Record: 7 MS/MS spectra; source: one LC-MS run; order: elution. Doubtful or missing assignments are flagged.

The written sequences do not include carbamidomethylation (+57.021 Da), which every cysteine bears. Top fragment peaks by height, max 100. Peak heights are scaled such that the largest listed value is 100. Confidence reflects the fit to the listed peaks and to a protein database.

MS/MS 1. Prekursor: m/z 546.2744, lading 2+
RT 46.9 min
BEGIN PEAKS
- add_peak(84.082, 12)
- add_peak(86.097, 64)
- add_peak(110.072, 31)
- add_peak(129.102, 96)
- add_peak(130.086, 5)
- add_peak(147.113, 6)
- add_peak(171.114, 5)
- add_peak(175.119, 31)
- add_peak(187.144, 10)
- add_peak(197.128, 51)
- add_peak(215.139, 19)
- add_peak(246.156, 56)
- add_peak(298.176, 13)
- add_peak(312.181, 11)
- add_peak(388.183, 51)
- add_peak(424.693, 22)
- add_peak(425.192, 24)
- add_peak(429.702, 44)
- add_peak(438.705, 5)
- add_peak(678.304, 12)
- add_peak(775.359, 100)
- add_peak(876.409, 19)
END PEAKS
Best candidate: LTTPTTDDAR via the M+1 peak
Posterior probability: 0.99
Other candidates: -
Calculated monoisotopic mass: 1089.5302 Da
Protein match: Tryptophan synthase alpha chain (trpA, Q88RP7)
Taxon: Pseudomonas putida
Observed mass: 1090.534 Da (M+1 peak)
Residues the ladder does not order: L1-T2, T5-D8
Peak annotations: y1 = 175.119; y2 = 246.156; y6 = 678.304; y7 = 775.359; y7(2+) = 388.183; y8 = 876.409; y8(2+) = 438.705; b2 = 215.139; y8-H2O(2+) = 429.702; b2-H2O = 197.128; b3-H2O = 298.176; a2 = 187.144; Imm-L/I = 86.097

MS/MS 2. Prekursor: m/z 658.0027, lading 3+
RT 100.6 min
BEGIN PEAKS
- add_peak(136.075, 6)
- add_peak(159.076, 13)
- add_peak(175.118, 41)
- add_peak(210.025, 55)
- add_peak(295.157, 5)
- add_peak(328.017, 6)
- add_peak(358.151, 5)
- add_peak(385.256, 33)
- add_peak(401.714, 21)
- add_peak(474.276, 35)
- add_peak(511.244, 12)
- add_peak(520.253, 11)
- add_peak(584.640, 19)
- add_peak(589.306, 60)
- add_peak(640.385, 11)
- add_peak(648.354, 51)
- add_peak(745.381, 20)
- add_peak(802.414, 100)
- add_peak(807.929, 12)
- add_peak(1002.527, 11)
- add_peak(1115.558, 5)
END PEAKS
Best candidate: GYHGVNIAGTSLGGVN[+0.9840]GNRK
Posterior probability: 0.90
Other candidates: -
Calculated monoisotopic mass: 1970.9922 Da
Mass error: -3.0 ppm
Observed mass: 1970.986 Da
Residues the ladder does not order: G1-Y2, G4-T10, S11-L12, G14-V15, G17-K20
Peak annotations: y4 = 474.276; y5 = 589.306; y5(2+) = 295.157; y7 = 745.381; y8 = 802.414; y8(2+) = 401.714; y10 = 1002.527; y17(2+) = 807.929; y18(3+) = 584.640; b3 = 358.151; b11-H2O(2+) = 520.253; int. GT = 159.076; Imm-Y = 136.075

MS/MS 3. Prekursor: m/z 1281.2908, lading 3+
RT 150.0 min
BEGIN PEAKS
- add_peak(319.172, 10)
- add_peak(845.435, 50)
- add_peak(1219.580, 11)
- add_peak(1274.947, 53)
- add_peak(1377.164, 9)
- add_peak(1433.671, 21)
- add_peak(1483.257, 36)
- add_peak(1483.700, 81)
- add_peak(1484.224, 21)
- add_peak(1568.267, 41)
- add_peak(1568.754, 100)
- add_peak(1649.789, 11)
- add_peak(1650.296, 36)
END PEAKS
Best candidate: AINDQYGIVNGHVETVHSFTNDQNLIDNFHKGSR via the M+2 peak
Posterior probability: 0.25
Other candidates: ALNDQYGIVNGHVETVHSFTNDQNLIDNFHKGSR via the M+2 peak (0.25)
The I/L forms fit the peaks equally well.
Observed mass: 3840.851 Da (M+2 peak)
Peak annotations (top candidate): y3 = 319.172; y7 = 845.435; y25(2+) = 1433.671; y28(2+) = 1568.267; y29(2+) = 1649.789; precursor-NH3(3+) = 1274.947; y29(2+) M+1 = 1650.296

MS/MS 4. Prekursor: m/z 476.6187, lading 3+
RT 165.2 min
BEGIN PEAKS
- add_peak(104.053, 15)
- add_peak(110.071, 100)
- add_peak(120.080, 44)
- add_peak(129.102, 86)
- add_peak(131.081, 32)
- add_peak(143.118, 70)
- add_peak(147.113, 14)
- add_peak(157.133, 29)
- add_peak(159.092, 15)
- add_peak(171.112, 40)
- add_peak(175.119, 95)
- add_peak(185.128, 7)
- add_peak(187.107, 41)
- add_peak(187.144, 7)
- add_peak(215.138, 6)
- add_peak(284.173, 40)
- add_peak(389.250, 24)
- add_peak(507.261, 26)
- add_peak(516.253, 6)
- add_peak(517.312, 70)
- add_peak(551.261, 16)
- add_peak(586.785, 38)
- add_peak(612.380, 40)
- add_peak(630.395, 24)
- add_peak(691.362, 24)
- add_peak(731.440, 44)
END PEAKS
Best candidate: AVGQGGLLTLQTLR via the M+1 peak
Posterior probability: 0.90
Other candidates: -
Calculated monoisotopic mass: 1425.8304 Da
Protein match: AsmA domain-containing protein (PP_0287, Q88R47)
Taxon: Pseudomonas putida
Observed mass: 1426.834 Da (M+1 peak)
Residues the ladder does not order: A1-V2, G3-L8, T12-L13
Peak annotations: y1 = 175.119; y3 = 389.250; y4 = 517.312; y5 = 630.395; y6 = 731.440; b2 = 171.112; y5-H2O = 612.380; a2 = 143.118; int. LT-CO = 187.144; int. LT = 215.138

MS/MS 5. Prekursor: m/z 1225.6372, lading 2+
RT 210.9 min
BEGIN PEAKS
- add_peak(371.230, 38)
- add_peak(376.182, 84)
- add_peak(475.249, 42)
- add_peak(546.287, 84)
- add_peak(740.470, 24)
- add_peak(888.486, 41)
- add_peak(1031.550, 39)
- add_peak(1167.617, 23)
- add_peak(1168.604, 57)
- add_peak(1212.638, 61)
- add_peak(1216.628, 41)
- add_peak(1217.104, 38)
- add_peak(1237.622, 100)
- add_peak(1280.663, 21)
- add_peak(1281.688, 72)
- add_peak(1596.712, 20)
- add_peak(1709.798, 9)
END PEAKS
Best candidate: ISLGIKQLEDDPFSNFVAVNDK via the M+1 peak
Posterior probability: 0.90
Other candidates: -
Calculated monoisotopic mass: 2448.2537 Da
Protein match: 30S ribosomal protein S1 (rpsA, Q88M03)
Taxon: Pseudomonas putida
Observed mass: 2449.260 Da (M+1 peak)
Residues the ladder does not order: S2-G4, I5-Q7, E9-D11, P12-V17, N20-K22
Peak annotations: y3 = 376.182; y4 = 475.249; y5 = 546.287; y11 = 1237.622; y14 = 1596.712; y15 = 1709.798; y21(2+) = 1168.604; b4 = 371.230; b7 = 740.470; b11 = 1212.638; precursor-NH3(2+) = 1216.628

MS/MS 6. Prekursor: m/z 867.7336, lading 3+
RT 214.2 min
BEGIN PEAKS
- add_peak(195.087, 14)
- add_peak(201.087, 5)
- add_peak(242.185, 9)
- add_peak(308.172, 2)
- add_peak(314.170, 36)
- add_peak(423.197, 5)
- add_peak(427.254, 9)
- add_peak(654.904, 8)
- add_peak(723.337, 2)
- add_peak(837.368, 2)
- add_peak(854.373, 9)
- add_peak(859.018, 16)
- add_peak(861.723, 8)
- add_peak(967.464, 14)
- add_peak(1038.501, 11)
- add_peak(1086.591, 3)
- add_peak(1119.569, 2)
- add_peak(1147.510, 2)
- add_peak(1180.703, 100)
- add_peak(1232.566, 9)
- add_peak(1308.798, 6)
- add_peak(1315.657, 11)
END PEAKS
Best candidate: HGIDAVEDLIDSCHALMNYGVDR via the M+1 peak
Posterior probability: 0.75
Other candidates: HGIDAVEDLLDSCHALMNYGVDR via the M+1 peak (0.10)
The I/L forms fit the peaks equally well.
Observed mass: 2600.179 Da (M+1 peak)
Peak annotations (top candidate): y6 = 723.337; y7 = 854.373; y8 = 967.464; y9 = 1038.501; b2 = 195.087; b3 = 308.172; b4 = 423.197; b8 = 837.368; b21-NH3(2+) = 1147.510; precursor-NH3(3+) = 861.723

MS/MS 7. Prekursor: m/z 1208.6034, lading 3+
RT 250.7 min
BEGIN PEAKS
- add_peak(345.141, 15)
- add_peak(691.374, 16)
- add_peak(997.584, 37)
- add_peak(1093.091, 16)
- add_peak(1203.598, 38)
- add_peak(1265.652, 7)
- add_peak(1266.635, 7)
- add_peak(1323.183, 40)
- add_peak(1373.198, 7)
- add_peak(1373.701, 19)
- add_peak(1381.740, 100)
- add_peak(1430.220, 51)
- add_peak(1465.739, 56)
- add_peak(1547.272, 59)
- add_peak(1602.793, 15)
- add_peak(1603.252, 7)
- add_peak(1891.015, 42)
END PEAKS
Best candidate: ALSEQYADVDCSVGVHPLDLAPGETPALEWLLR via the M+2 peak
Posterior probability: 0.90
Other candidates: -
Calculated monoisotopic mass: 3620.7821 Da
Protein match: tRNA D-aminoacylase (ycfH, Q88LG6)
Taxon: Pseudomonas putida
Observed mass: 3622.788 Da (M+2 peak)
Residues the ladder does not order: A1-Q5, D8-V9, C11-H16, P17-A21, P22-T25, P26-R33
Peak annotations: y8 = 997.584; y12 = 1381.740; y12(2+) = 691.374; y17 = 1891.015; y23(2+) = 1265.652; y24(2+) = 1323.183; y26(2+) = 1430.220; y27(2+) = 1465.739; y28(2+) = 1547.272; y29-NH3(2+) = 1602.793; int. SEQ = 345.141

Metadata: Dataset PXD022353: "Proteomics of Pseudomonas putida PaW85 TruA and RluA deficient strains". The biological material was derived from Pseudomonas putida KT2440. Experimental condition: strain: PaW85 (KT2440 isogenic); material: whole cells; genotype: wild type; medium: M9 glucose + casamino acids; time: mid-log phase. Enzyme used for proteolysis: trypsin. Recorded on LTQ Orbitrap XL.